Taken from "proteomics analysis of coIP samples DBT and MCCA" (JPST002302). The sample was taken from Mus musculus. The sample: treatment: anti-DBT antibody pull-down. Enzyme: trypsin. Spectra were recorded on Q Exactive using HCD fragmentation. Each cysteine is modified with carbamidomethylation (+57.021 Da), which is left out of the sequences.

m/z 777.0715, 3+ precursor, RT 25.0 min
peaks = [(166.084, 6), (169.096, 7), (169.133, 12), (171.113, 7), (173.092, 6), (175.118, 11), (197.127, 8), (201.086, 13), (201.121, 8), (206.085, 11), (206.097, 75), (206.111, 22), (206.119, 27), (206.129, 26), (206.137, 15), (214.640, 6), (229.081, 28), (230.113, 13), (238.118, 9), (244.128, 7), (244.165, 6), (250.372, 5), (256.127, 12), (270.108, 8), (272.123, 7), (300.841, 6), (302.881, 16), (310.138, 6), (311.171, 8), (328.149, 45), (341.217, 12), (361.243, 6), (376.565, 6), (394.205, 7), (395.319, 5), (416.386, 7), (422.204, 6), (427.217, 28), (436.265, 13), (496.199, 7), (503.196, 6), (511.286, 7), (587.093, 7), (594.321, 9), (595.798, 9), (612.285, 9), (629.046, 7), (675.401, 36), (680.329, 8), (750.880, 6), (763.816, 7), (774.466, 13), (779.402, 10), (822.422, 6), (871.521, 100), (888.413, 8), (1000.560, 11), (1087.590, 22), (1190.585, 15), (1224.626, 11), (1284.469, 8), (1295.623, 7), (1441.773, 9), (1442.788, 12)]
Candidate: [+27.9949]-ADIVMTQTPASVSEPVGGTVTIK [possible]
Neutral mass: 2328.193 Da
Labelled peaks: 361.243 (y3); 675.401 (y7); 774.466 (y8); 871.521 (y9); 436.265 (y9²⁺); 1000.560 (y10); 1087.590 (y11); 1441.773 (y15); 328.149 (b3); 427.217 (b4); 888.413 (b8); 310.138 (b3-H2O); 238.118 (internal-PAS-H2O); 256.127 (internal-PAS); 311.171 (internal-PVGG); 511.286 (internal-PVGGTV); 1442.788 (y15 M+1)